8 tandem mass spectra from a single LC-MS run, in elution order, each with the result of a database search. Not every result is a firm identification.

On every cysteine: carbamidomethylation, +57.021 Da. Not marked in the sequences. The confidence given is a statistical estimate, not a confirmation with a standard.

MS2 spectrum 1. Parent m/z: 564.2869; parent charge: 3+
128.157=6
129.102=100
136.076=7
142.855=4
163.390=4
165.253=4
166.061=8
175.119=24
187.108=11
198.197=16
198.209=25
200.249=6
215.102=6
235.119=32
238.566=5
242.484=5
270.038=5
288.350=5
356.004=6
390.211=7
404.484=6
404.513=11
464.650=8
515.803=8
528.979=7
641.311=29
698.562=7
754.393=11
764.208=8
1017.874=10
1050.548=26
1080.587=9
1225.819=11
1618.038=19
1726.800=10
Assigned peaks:
y(5)	641.31
b(9)	1050.55
y(1)	175.12
y(6)	754.39
a(2)	187.11
y(3)	390.21
b(2)	215.10
Match: DVKPHNVM(ox)INHSQR
Confidence in the match: 0.90
Molecular formula: C70H115N25O22S
Backbone bonds with an ion: 5 of 13
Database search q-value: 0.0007
Organism: Schistosoma mansoni
Order not fixed by the main ion series: D1-V2, K3-M8, N10-H11, S12-Q13

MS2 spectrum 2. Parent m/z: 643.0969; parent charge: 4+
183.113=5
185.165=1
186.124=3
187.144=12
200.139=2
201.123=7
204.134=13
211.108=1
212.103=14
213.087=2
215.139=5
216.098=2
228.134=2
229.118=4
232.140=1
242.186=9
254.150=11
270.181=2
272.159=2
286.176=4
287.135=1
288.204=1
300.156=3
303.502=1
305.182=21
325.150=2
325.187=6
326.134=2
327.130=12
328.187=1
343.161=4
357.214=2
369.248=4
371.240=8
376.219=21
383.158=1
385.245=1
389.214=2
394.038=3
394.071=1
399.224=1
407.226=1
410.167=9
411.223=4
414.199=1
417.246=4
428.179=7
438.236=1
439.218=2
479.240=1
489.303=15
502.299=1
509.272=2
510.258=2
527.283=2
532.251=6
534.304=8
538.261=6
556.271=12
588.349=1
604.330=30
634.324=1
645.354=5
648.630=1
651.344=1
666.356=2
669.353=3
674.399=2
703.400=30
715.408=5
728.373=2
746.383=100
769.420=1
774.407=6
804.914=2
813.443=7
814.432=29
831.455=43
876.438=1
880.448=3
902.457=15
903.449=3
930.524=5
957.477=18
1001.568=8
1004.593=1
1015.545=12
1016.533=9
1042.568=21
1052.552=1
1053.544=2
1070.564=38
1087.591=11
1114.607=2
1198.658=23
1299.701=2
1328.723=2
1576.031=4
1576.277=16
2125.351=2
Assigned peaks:
b(6)	746.38
y(8)	831.46
b(9)	1070.56
y(6)	604.33
y(7)	703.40
y(8)-NH3	814.43
b(10)	1198.66
a(9)	1042.57
y(3)	305.18
y(4)	376.22
b(8)	957.48
y(5)	489.30
PN internal	212.10
y(2)	204.13
a(2)	187.14
DPN internal	327.13
IK internal	242.19
b(3)	371.24
b(4)	534.30
y(8)-H2O	813.44
PNDT internal	428.18
DI-CO internal	201.12
PNI internal	325.19
RYPD internal	532.25
b(2)	215.14
DI internal	229.12
QVD internal	343.16
b(3)^2	186.12
DIA internal	300.16
NI-CO internal	200.14
b(6)-H2O	728.37
PD internal	213.09
NI internal	228.13
b(9)-NH3	1053.54
y(8)-H2O^2	407.23
b(9)-H2O	1052.55
VDIA internal	399.22
VDI internal	328.19
b(8)^2	479.24
Match: TIRYPDPNIKPNDTIQVDIATGK
Confidence in the match: 0.99
Molecular formula: C113H185N31O37
Backbone bonds with an ion: 14 of 22
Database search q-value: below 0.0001
Order not fixed by the main ion series: T1-I2, P5-D6, P7-N8, P11-I15, G22-K23
Probable second peptide in the scan: TAIAVDTIINQK (2+, m/z 643.87): b(3) 286.18, b(4) 357.21, y(3) 389.21, y(4) 502.30, y(8) 930.52, y(9) 1001.57

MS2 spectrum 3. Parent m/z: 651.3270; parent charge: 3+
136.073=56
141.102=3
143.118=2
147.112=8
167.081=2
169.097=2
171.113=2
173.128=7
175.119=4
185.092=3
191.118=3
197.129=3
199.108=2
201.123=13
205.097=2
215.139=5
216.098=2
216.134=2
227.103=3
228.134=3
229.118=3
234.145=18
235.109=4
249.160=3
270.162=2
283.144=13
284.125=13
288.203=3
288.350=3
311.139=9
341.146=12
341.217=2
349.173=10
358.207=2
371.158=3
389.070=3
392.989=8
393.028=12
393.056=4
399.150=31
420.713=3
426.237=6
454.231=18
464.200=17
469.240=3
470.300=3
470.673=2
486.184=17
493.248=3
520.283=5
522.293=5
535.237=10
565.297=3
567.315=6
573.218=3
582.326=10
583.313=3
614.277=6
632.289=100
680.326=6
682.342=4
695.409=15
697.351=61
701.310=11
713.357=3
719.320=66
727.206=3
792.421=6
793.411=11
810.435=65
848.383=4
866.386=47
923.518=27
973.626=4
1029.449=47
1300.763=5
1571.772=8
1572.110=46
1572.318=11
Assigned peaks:
y(6)	632.29
y(7)	719.32
b(7)	810.44
b(6)	697.35
imm(Y)	136.07
y(8)	866.39
y(9)	1029.45
PADD internal	399.15
b(8)	923.52
PENL internal	454.23
y(2)	234.15
y(4)	464.20
PADDS internal	486.18
YF-CO internal	283.14
PAD internal	284.13
a(2)	201.12
PEN internal	341.15
y(7)-H2O	701.31
b(7)-NH3	793.41
y(3)	349.17
y(5)	535.24
YF internal	311.14
y(1)	147.11
b(7)-H2O	792.42
PENLL internal	567.32
b(6)-NH3	680.33
y(6)-H2O	614.28
FS internal	235.11
y(8)-H2O	848.38
KPEN internal	469.24
PA-CO internal	141.10
b(5)	583.31
b(5)-H2O	565.30
SPAD internal	371.16
b(2)	229.12
NL internal	228.13
SP internal	185.09
PE internal	227.10
NLL internal	341.22
PA internal	169.10
SP-H2O internal	167.08
PE-CO internal	199.11
y(2)-H2O	216.13
Match: DLKPENLLYFSPADDSK
Confidence in the match: 0.99
Molecular formula: C88H134N20O30
Backbone bonds with an ion: 13 of 16
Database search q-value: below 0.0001
Organism: Schistosoma mansoni
Order not fixed by the main ion series: D1-L2, K3-E5

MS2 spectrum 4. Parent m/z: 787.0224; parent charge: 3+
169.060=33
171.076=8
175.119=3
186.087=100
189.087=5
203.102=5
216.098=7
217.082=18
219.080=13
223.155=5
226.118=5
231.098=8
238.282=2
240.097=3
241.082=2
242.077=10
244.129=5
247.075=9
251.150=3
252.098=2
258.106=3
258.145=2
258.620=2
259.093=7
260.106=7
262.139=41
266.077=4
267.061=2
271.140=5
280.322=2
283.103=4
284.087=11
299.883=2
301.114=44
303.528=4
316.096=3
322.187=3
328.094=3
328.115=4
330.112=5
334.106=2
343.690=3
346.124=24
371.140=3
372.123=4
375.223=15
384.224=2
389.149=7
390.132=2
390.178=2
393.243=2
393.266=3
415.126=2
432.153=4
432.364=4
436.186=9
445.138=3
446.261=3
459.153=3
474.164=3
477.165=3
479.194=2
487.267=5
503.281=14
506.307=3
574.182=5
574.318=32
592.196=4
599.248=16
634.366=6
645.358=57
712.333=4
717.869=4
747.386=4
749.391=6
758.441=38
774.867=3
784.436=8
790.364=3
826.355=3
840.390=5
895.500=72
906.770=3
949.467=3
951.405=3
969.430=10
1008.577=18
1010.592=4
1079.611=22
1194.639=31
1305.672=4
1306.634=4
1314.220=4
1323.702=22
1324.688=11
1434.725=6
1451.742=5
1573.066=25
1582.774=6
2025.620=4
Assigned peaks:
b(2)	186.09
y(9)	895.50
y(7)	645.36
b(3)	301.11
y(2)	262.14
y(8)	758.44
b(2)-NH3	169.06
y(6)	574.32
y(12)	1194.64
SEE internal	346.12
y(13)	1323.70
y(11)	1079.61
y(10)	1008.58
SE internal	217.08
y(3)	375.22
y(5)	503.28
MS internal	219.08
b(3)-NH3	284.09
DM internal	247.08
EE-CO internal	231.10
EMQ internal	389.15
MQ internal	260.11
EE internal	259.09
y(14)-NH3	1434.73
y(15)	1582.77
y(14)	1451.74
AAGA internal	271.14
SE-CO internal	189.09
IH-CO internal	223.16
y(2)-H2O	244.13
SEE-H2O internal	328.12
b(3)-H2O	283.10
y(14)-NH3^2	717.87
EEM-H2O internal	372.12
y(13)-H2O	1305.67
b(4)	432.15
QE internal	258.11
DMS-H2O internal	316.10
QE-H2O internal	240.10
IH internal	251.15
MSEE internal	477.17
EMQ-H2O internal	371.14
y(4)	446.26
AIH internal	322.19
DMS internal	334.11
EEM internal	390.13
b(4)-NH3	415.13
EE-H2O internal	241.08
Match: NADMSEEMQEDAIHIAAGAIDK
Confidence in the match: 0.99
Molecular formula: C96H155N27O38S2
Backbone bonds with an ion: 17 of 21
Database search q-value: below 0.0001
Organism: Schistosoma mansoni
Order not fixed by the main ion series: N1-A2, S5-E7, D21-K22

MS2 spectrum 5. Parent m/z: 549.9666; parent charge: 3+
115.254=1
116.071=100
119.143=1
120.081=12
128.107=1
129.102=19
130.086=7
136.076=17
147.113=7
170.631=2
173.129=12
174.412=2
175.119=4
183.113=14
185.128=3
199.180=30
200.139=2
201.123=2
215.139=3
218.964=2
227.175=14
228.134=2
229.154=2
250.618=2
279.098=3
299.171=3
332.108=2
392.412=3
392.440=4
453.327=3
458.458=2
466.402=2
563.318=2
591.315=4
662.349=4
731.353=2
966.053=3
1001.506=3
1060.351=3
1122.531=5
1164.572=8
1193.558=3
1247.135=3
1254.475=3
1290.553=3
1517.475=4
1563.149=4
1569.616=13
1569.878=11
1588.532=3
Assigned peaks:
y(1)	116.07
a(2)	199.18
imm(Y)	136.08
b(2)	227.18
b(10)	1164.57
LT internal	215.14
b(9)	1001.51
LA internal	185.13
DY internal	279.10
y(2)	229.15
SDE internal	332.11
Match: ILTSDEVKDYLAAIP
Confidence in the match: 0.90
Molecular formula: C75H122N16O25
Backbone bonds with an ion: 5 of 14
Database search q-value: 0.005
Organism: Schistosoma mansoni
Order not fixed by the main ion series: T3-D9, L11-A13

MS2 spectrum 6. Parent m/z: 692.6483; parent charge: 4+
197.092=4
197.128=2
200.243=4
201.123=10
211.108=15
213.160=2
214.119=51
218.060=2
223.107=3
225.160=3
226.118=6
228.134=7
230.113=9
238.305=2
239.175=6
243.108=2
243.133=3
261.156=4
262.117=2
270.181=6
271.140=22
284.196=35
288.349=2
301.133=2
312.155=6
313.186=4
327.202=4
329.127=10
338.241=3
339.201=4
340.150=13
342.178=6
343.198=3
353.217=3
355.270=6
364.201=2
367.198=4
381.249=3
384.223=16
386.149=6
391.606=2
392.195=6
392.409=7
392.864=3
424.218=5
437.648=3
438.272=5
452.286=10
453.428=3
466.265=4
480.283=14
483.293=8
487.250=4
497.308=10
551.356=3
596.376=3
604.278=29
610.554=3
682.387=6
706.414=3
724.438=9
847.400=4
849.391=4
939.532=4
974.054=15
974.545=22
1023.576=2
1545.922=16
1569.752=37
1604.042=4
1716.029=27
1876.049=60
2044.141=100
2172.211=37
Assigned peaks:
y(19)	2044.14
y(17)	1876.05
VN internal	214.12
y(21)	2172.21
b(3)	284.20
y(16)	1716.03
NVG internal	271.14
y(14)	1545.92
GIVN internal	384.22
y(18)^2	974.05
b(5)-NH3	480.28
PAC internal	329.13
y(4)-NH3^2	201.12
b(5)	497.31
b(8)	724.44
IN internal	228.13
GAP internal	226.12
GIV internal	270.18
NVGA internal	342.18
PACG internal	386.15
VNV internal	313.19
IVN internal	327.20
b(6)	596.38
CG internal	218.06
IV internal	213.16
Match: IGIVNVGAPACGINAVIRGFTRLGITK
Confidence in the match: 0.90
Molecular formula: C123H211N37O33S
Backbone bonds with an ion: 8 of 26
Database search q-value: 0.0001
Order not fixed by the main ion series: I1-I3, V4-N5, G7-A8, G12-I13, N14-K27

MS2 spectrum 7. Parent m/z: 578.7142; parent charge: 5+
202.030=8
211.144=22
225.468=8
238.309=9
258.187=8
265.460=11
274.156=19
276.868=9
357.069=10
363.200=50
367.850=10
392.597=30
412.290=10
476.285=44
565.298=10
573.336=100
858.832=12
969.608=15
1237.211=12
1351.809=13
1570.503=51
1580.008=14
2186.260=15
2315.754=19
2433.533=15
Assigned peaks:
y(5)	573.34
y(3)	363.20
y(4)	476.29
b(4)	412.29
Match: KLAVNMVPFPRLHFFM(ox)PGFAPLTSR
Confidence in the match: 0.30
Next best: KLAVNM(ox)VPFPRLHFFMPGFAPLTSR (prob. 0.30)
These differ only in where the modification sits.

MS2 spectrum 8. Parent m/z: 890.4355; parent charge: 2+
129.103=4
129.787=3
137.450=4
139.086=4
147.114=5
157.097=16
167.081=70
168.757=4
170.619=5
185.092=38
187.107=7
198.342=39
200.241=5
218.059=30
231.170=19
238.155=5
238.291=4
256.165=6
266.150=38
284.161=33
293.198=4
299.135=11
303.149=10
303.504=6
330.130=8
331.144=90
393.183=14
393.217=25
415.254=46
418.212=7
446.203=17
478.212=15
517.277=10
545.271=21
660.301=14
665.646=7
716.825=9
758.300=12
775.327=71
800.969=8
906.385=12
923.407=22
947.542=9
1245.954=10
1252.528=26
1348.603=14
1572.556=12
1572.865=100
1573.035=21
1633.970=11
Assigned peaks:
b(3)	331.14
y(4)	415.25
PSV-H2O internal	266.15
PSV internal	284.16
b(2)	218.06
b(11)	1252.53
b(8)	923.41
PSNFV internal	545.27
y(2)	231.17
FPSN internal	446.20
b(4)	478.21
PSNFVD internal	660.30
b(8)-NH3	906.39
PSN internal	299.14
a(3)	303.15
VDD internal	330.13
Match: CGLFPSNFVDDLPSVI
Confidence in the match: 0.90
Molecular formula: C81H122N18O25S
Backbone bonds with an ion: 7 of 15
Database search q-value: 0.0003
Organism: Schistosoma mansoni
Order not fixed by the main ion series: C1-G2, P5-F8, V9-D11, P13-S14, V15-I16

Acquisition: Organism of origin: Schistosoma mansoni. Conditions of this sample: material: esophageal fragment; time: adult, 45 days after mouse infection. Protease used: trypsin.